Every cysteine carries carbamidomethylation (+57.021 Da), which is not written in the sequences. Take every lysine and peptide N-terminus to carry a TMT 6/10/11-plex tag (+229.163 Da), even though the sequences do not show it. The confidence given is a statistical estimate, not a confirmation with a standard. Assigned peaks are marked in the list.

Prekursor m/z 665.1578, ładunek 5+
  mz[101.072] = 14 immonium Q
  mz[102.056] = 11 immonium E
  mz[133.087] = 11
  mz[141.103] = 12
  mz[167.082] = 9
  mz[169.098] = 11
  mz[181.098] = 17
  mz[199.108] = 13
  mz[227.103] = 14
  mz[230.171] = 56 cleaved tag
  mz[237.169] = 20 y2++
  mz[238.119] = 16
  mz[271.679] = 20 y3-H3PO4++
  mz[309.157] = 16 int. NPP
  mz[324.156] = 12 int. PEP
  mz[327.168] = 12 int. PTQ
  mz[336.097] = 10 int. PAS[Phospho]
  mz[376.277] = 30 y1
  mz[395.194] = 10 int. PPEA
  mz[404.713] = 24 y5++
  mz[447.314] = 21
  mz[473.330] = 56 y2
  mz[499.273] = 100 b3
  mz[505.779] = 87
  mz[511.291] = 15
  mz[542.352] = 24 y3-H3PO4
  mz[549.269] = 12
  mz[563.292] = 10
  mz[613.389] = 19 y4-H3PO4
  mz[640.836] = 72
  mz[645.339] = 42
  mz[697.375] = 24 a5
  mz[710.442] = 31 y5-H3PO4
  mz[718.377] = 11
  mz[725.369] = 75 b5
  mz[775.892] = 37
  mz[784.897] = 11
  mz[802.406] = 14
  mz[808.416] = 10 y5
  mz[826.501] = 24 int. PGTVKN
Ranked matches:
1. GPDPEPTQPGTVKNPPEAATAPAS[Phospho]PK (prob. 0.90)
Calculated monoisotopic mass: 3320.7262 Da | Explained intensity: 58% | Backbone bonds with an ion: 5 of 25 | Protein's organism: Mus musculus | Observed mass: 3320.753 Da

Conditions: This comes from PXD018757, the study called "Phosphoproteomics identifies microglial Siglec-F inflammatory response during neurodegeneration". The sample analysed here came from Mus musculus. Enzymatic digestion was performed using trypsin. Fragmentation = HCD.